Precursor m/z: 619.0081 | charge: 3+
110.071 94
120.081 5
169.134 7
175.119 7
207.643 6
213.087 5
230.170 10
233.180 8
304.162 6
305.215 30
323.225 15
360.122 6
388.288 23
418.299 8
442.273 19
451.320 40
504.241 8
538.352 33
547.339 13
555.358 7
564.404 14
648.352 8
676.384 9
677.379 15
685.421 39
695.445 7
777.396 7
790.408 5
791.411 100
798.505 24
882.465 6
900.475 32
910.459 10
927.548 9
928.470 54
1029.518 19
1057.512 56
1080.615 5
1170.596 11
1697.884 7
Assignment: [+304.2071]-LEEN[+0.9840]HELFSK[+304.2071]
Conf.: 0.98
Modifications: a TMTpro tag on the N-terminus, deamidation on N4 and a TMTpro tag on K10; Molecular formula: C71[13C]14H133N15[15N]4O26; Error: +0.2 ppm; Backbone bonds with an ion: 9 of 9; Protein's organism: Rattus norvegicus; Neutral mass: 1854.002 Da
Labelled peaks: 791.41 [b4]; 110.07 [Imm-H]; 1057.51 [b6]; 928.47 [b5]; 451.32 [y1]; 685.42 [y3]; 538.35 [y2]; 900.48 [a5]; 305.22 [cleaved tag]; 798.51 [y4]; 1029.52 [a6]; 547.34 [b2]; 1170.60 [b7]; 910.46 [b5-H2O]; 927.55 [y5]; 676.38 [b3]; 418.30 [b1]; 120.08 [Imm-F]

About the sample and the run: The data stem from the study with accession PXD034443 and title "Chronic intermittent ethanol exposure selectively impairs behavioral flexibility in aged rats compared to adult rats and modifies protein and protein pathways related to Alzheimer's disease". The sample was prepared from Rattus norvegicus. Sample conditions: material: hippocampus; time: aged (70 weeks old at start); tmt mix: ethanol gavage and water gavage rats; fraction: 20. Enzyme used for proteolysis: trypsin. The mass spectrometer used for acquisition was Q Exactive HF.